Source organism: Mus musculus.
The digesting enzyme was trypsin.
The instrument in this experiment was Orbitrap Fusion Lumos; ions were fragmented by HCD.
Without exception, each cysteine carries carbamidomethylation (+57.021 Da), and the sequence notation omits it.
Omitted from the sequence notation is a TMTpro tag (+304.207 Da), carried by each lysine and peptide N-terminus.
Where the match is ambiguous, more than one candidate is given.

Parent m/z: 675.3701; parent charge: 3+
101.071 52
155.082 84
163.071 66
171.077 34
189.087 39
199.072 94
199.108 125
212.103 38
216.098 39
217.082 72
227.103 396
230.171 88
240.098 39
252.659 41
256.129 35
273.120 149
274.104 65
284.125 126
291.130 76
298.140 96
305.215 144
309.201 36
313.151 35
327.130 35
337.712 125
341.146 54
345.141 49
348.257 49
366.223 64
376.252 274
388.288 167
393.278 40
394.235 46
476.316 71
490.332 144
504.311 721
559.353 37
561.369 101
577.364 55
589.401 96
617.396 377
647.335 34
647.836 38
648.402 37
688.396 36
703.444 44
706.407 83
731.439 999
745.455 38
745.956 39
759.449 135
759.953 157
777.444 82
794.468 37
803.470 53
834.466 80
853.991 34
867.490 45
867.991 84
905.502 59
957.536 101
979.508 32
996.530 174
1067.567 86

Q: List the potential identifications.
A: AQIGGPEAGKSEQSG (0.99)

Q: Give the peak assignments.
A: imm. Q (101.071), int GP (155.082), y2 (163.071), int SE-28 (189.087), int SE-18 (199.072), int PE-28 (199.108), int GGP (212.103), int QS (216.098), int SE (217.082), int PE (227.103), y3-18 (273.120), y3-17 (274.104), int GPE (284.125), y3 (291.130), int PEA (298.140), cleaved tag (305.215), int SEQ-18 (327.130), int GGPE (341.146), int SEQ (345.141), a1 (348.257), b1 (376.252), a2 (476.316), int GK (490.332), b2 (504.311), int GKS-18 (559.353), int AGK (561.369), int GKS (577.364), a3 (589.401), b3 (617.396), y10^2+ (647.335), y10^2+ iso1 (647.836), int AGKS (648.402), a5 (703.444), int GKSE (706.407), b5 (731.439), b10^2+ (759.449), b10^2+ iso1 (759.953), int KSEQ (777.444), b12^2+ (867.490), b12^2+ iso1 (867.991), b7 (957.536), y7-17 (979.508), y7 (996.530), y8 (1067.567)